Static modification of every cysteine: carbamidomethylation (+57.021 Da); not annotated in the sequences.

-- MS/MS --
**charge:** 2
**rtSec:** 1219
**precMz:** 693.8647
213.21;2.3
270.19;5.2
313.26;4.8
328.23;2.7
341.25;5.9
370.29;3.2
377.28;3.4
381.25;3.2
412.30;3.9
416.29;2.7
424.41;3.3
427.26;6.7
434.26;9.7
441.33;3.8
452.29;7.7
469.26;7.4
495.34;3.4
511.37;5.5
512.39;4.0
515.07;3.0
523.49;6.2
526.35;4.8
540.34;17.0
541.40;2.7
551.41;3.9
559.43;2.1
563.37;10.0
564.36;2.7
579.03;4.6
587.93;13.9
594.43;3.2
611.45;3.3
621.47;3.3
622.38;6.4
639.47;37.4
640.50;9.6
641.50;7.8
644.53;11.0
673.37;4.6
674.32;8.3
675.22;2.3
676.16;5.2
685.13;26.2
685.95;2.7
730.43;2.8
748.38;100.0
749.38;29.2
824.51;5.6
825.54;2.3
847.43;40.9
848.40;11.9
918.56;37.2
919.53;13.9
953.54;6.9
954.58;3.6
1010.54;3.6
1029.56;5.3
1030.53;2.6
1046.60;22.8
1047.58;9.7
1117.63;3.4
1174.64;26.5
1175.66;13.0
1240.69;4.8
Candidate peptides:
1) VLGAQAVGQEGTEK [99%]
Modified residues: none; Share of listed intensity explained: 88%
Ion assignments:
* 213.21 = b2
* 270.19 = b3
* 313.26 = a4
* 341.25 = b4
* 377.28 = y3
* 416.29 = y4-H2O
* 424.41 = y8++
* 434.26 = y4
* 441.33 = a5
* 452.29 = b5-NH3
* 469.26 = b5
* 540.34 = b6
* 541.40 = b6 iso1
* 559.43 = y11++
* 563.37 = y5
* 564.36 = y5 iso1
* 587.93 = y12++
* 611.45 = a7
* 621.47 = b7-H2O
* 622.38 = b7-NH3
* 639.47 = b7
* 640.50 = b7 iso1
* 644.53 = y13++
* 673.37 = y6-H2O
* 674.32 = y6-NH3
* 675.22 = y6-NH3 iso1
* 685.13 = parent-H2O++
* 730.43 = y7-H2O
* 748.38 = y7
* 749.38 = y7 iso1
* 824.51 = b9
* 825.54 = b9 iso1
* 847.43 = y8
* 848.40 = y8 iso1
* 918.56 = y9
* 919.53 = y9 iso1
* 953.54 = b10
* 954.58 = b10 iso1
* 1010.54 = b11
* 1029.56 = y10-NH3
* 1030.53 = y10-NH3 iso1
* 1046.60 = y10
* 1047.58 = y10 iso1
* 1117.63 = y11
* 1174.64 = y12
* 1175.66 = y12 iso1
* 1240.69 = b13

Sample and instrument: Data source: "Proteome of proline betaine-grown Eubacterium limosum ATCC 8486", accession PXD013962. In terms of species, the sample is from Eubacterium limosum. Sample details: strain: ATCC 8486; material: cells; medium: defined medium with 50 mM proline betaine; treatment: growth substrate proline betaine. Proteolysis: trypsin. MS/MS acquired on Orbitrap Fusion. The fragment scans are low resolution (about ±0.5 m/z).